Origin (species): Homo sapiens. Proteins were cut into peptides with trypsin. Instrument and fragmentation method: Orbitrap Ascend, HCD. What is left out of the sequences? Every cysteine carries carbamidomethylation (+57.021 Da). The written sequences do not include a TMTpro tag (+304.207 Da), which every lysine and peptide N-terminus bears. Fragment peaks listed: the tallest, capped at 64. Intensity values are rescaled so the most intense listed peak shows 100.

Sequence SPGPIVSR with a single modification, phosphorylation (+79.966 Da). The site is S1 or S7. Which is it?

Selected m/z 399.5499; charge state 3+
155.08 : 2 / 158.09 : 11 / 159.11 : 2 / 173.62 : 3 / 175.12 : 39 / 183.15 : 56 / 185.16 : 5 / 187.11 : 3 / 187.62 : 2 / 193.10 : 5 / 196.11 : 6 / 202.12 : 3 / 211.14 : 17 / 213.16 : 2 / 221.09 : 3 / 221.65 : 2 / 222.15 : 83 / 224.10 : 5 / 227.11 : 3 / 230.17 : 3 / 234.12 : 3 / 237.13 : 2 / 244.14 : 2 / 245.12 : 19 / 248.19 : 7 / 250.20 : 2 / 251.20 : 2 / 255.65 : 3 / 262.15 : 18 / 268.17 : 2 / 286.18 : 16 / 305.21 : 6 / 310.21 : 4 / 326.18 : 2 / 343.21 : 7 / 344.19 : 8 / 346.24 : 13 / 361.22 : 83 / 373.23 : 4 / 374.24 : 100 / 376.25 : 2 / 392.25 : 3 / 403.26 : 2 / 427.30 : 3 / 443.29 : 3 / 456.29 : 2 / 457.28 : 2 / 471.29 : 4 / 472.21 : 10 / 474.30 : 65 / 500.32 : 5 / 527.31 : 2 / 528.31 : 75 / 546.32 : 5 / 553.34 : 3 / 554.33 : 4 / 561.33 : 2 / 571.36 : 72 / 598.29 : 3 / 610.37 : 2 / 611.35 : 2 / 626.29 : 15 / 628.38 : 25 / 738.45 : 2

The site that agrees with y3 at 361.22, y4 at 474.30 and y5 at 571.36 is S1 and not S7. The modification is assigned to S1: S(+79.97)PGPIVSR.

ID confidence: confident, 99%
Fragment annotation: 175.12 (y1), 262.15 (y2), 361.22 (y3), 474.30 (y4), 571.36 (y5), 286.18 (y5++), 628.38 (y6), 472.21 (b1), 626.29 (b3), 158.09 (y1-NH3), 244.14 (y2-H2O), 245.12 (y2-NH3), 343.21 (y3-H2O), 344.19 (y3-NH3), 456.29 (y4-H2O), 457.28 (y4-NH3), 553.34 (y5-H2O), 554.33 (y5-NH3), 610.37 (y6-H2O), 611.35 (y6-NH3), 471.29 (b2-H3PO4), 528.31 (b3-H3PO4), 738.45 (b5-H3PO4), 598.29 (a3), 155.08 (int(PG)), 159.11 (int(VS-CO)), 183.15 (int(PI-CO)), 185.16 (int(IV-CO)), 187.11 (int(VS)), 211.14 (int(PI)), 213.16 (int(IV)), 268.17 (int(GPI)), 310.21 (int(PIV)), 305.21 (intact tag)